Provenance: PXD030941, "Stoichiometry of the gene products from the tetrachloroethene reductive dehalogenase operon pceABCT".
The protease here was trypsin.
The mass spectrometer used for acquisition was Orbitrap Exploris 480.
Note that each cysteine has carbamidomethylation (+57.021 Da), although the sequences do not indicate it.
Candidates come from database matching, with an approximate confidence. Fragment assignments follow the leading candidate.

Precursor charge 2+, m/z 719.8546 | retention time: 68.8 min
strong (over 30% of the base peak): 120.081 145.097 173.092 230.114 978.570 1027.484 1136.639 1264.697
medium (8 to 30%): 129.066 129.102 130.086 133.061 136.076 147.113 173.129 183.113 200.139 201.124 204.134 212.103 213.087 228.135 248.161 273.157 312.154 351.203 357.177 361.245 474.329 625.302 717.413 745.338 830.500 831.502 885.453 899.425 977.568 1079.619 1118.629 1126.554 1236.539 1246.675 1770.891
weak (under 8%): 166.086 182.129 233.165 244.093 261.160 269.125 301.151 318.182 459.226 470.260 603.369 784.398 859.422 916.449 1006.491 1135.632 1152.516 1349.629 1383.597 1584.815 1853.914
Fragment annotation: {"120.081": "Imm-F", "166.086": "y1", "784.398": "b7", "899.425": "b8", "1027.484": "b9", "1126.554": "b10"}
Peptide: LVEHSFADQVFF
Confidence in the match: moderate, 80%
Could also be: anything else - very weak, 20%